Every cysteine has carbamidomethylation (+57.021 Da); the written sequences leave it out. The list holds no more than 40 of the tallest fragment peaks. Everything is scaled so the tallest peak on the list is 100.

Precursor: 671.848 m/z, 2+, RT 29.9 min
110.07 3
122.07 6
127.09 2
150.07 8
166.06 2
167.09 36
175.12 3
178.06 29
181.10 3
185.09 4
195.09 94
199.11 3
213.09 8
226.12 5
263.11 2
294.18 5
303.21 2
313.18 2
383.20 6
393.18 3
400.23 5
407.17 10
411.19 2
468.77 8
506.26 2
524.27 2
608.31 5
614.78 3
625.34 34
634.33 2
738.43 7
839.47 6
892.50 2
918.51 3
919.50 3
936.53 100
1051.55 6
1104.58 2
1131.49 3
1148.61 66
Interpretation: GHPDPTLPQPQR
Posterior probability: 0.99
Explained intensity: 85%
Bond coverage: 8 of 11
Source protein: Palmitoyl thioesterase CPT1C (CPT1C, Q8TCG5)
Location: 503-514
Measured neutral mass: 1341.681 Da
Peak labels:
110.07 3 immonium H
122.07 6 n/a
127.09 2 n/a
150.07 8 n/a
166.06 2 n/a
167.09 36 a2
175.12 3 y1
178.06 29 n/a
181.10 3 int(PT-H2O)
185.09 4 int(PD-CO)
195.09 94 b2
199.11 3 int(PT)
213.09 8 int(PD)
226.12 5 int(PQ)
263.11 2 n/a
294.18 5 n/a
303.21 2 n/a
313.18 2 n/a
383.20 6 y3-NH3
393.18 3 n/a
400.23 5 y3
407.17 10 b4
411.19 2 int(PDPT)
468.77 8 y8++
506.26 2 n/a
524.27 2 int(PDPTL)
608.31 5 y5-NH3
614.78 3 n/a
625.34 34 y5
634.33 2 y11-H2O++
738.43 7 y6
839.47 6 y7
892.50 2 n/a
918.51 3 y8-H2O
919.50 3 y8-NH3
936.53 100 y8
1051.55 6 y9
1104.58 2 n/a
1131.49 3 n/a
1148.61 66 y10

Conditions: Species: Homo sapiens. Conditions of this sample: clinical group: histologically normal; time: adult; material: retina; extract: basic reversed-phase peptide fractionation; method: basic reversed-phase fractionation, LTQ Orbitrap Elite; fraction: 20. Proteolysis was carried out with trypsin. Fragmentation by HCD.